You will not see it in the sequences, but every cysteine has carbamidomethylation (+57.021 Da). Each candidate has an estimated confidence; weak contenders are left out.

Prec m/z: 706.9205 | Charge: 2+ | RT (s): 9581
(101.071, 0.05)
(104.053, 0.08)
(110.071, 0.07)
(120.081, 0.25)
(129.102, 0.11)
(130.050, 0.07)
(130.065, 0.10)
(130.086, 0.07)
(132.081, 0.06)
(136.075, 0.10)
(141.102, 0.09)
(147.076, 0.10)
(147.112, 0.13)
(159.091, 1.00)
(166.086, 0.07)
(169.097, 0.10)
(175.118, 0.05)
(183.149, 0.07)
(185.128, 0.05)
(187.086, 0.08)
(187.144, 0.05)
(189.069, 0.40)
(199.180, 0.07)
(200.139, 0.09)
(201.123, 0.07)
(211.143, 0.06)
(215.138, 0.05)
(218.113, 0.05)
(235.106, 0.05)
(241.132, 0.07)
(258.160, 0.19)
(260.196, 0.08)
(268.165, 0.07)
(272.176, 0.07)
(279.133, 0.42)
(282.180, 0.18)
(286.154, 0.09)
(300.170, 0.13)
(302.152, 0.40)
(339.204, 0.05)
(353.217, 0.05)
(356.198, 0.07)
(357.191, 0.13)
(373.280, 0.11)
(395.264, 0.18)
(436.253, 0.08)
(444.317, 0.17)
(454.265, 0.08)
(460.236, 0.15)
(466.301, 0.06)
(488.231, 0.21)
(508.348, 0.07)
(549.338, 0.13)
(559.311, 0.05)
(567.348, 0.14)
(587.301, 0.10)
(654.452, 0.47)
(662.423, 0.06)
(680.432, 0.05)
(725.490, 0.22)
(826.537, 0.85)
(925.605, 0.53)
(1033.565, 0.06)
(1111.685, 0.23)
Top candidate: MGLWVTAPIALLK [confident]
Modified residues: none
Formula: C68H113N15O15S
Theoretical neutral mass: 1411.8261 Da
Mass error: +0.2 ppm
Intensity explained: 71%
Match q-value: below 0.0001
Measured neutral mass: 1411.826 Da
Residues the ladder does not order: M1-G2, P8-I9
Fragment matches: 104.05 = M immonium, 129.10 = y1-H2O, 130.09 = y1-NH3, 141.10 = internal AP-CO, 147.11 = y1, 159.09 = W immonium, 169.10 = internal AP, 183.15 = internal PI-CO, 185.13 = internal IA, 189.07 = b2, 201.12 = internal VT, 211.14 = internal PI, 258.16 = internal WV-CO, 260.20 = y2, 272.18 = internal LW-CO, 282.18 = internal API, 286.15 = internal WV, 300.17 = internal LW, 302.15 = b3, 353.22 = internal APIA, 357.19 = internal GLW, 373.28 = y3, 395.26 = internal PIAL, 444.32 = y4, 460.24 = a4, 488.23 = b4, 508.35 = internal PIALL, 587.30 = b5, 654.45 = y6, 725.49 = y7, 826.54 = y8, 925.61 = y9, 1111.69 = y10

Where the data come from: The origin of the sample is Mus musculus. The study asks how loss of the adaptor protein GRB2 in microglia affects brain development and cerebrospinal fluid homeostasis. Whole brains from control (Grb2 fl/fl) mice and hydrocephalic mice with microglia-specific Grb2 deletion (Cx3cr1-Cre Grb2 fl/fl) were compared by label-free proteomics. Sample details: material: whole brain; genotype: wild type (Grb2 fl/fl control). The digesting enzyme was trypsin. Spectra were acquired by HCD fragmentation; the instrument was Q Exactive Plus.